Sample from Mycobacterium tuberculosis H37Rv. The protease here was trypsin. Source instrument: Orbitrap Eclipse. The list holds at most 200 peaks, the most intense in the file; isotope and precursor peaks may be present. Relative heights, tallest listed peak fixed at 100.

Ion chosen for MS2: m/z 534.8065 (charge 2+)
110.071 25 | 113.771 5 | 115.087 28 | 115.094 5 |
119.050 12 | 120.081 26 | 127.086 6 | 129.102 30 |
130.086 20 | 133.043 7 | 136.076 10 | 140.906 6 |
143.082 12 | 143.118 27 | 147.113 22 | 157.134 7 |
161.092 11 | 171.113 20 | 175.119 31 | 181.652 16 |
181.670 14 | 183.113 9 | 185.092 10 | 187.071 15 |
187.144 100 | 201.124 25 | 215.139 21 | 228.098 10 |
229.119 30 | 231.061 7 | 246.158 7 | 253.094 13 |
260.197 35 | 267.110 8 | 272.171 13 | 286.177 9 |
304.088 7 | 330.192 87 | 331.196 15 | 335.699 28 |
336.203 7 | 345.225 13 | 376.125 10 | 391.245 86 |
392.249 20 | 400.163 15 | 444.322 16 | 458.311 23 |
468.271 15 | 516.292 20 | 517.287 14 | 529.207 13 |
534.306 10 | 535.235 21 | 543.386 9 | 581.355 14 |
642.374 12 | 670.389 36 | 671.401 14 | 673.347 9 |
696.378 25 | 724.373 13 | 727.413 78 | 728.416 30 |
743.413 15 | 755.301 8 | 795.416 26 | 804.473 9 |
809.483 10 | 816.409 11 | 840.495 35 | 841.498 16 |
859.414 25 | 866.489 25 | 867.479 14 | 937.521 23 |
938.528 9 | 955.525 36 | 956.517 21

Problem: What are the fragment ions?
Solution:
175.12,y1
246.16,y2
345.23,y3
458.31,y4
670.39,y6
335.70,y6²⁺
727.41,y7
840.50,y8
955.53,y9
229.12,b2
937.52,y9-H2O
201.12,a2
336.20,y6²⁺ isotope
728.42,y7 isotope
841.50,y8 isotope
938.53,y9-H2O isotope

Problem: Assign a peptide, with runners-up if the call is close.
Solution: IDLGPDLVAR, probability 99%

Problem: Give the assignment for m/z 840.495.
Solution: It is y8 at m/z 840.495: the last 8 residues (LGPDLVAR), charge 1+.

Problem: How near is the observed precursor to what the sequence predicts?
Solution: The mass error is +0.9 ppm, as the calculated m/z is 534.8060.